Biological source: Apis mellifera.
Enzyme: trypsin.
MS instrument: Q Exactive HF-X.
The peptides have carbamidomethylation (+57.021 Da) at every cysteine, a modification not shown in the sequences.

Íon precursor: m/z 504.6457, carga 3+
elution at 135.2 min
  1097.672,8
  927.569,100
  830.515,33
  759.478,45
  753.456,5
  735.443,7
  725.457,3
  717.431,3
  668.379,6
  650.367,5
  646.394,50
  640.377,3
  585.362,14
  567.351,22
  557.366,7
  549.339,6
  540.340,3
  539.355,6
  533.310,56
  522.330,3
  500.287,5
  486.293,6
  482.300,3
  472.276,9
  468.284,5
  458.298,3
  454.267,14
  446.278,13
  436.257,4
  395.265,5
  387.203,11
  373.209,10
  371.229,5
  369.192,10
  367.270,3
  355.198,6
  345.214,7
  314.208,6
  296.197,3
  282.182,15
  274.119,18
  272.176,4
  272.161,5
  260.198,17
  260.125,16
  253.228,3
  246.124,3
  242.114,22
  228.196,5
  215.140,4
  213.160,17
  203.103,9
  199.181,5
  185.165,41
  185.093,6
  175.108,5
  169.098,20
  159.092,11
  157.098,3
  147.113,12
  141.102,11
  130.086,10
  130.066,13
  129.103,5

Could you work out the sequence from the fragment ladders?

Precursor (3+) at m/z 504.6457: neutral mass 1510.915 Da.

Series: y; read from: C-terminus; start: water plus a proton (19.018):
y1 147.113: +128.095 = K
y2 260.198: +113.085 = L/I
y3 446.278: +186.080 = W
y4 533.310: +87.032 = S
y5 646.394: +113.084 = L/I
y6 759.478: +113.084 = L/I
y7 830.515: +71.037 = A
y8 927.569: +97.054 = P
y10 1097.672: +170.103 = perhaps A + V, or G + L/I (order unknown)
Beyond the last y ion, up to the whole peptide (MH+): 414.25 = an unassigned stretch

b ladder as read from the N-terminus, with a proton (1.007) as the base:
b2 213.160: +212.153 = perhaps L/I + V (order unknown)
b3 314.208: +101.048 = T
b5 472.276: +158.068 = perhaps A + S, or G + T (order unknown)
b6 585.362: +113.086 = L/I
b8 753.456: +168.094 = perhaps A + P (order unknown)

Across the two ladders, b 314.208 to the complement of y 1097.672: 101.05 = T
Across the two ladders, b 472.276 to the complement of y 1097.672: 57.02 = G

What the steps support is (212.153 Da)TTGLPALLSWLK; they leave the rest open. Read L as L or I.

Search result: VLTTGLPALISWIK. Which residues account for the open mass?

The gap of 212.153 is VL, calculated 212.152.
Peptide mass: 1510.912 Da (calculated).

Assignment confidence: 0.99
Peak labels:
- 147.113: y1
- 260.198: y2
- 446.278: y3
- 533.310: y4
- 646.394: y5
- 759.478: y6
- 830.515: y7
- 927.569: y8
- 1097.672: y10
- 549.339: y10²⁺
- 213.160: b2
- 314.208: b3
- 472.276: b5
- 585.362: b6
- 753.456: b8
- 129.103: y1-H2O
- 130.086: y1-NH3
- 540.340: y10-H2O²⁺
- 296.197: b3-H2O
- 454.267: b5-H2O
- 567.351: b6-H2O
- 735.443: b8-H2O
- 185.165: a2
- 557.366: a6
- 725.457: a8
- 141.102: int PA-CO
- 169.098: int PA
- 175.108: int TT-CO
- 185.093: int TT-H2O
- 203.103: int TT
- 215.140: int LT
- 242.114: int TTG-H2O
- 246.124: int SW-CO
- 260.125: int TTG
- 272.161: int TGL
- 274.119: int SW
- 282.182: int LPA
- 369.192: int ISW-H2O
- 373.209: int LTTG
- 387.203: int ISW
- 395.265: int LPAL
- 482.300: int PALIS
- 500.287: int LISW
- 668.379: int PALISW
- 159.092: imm W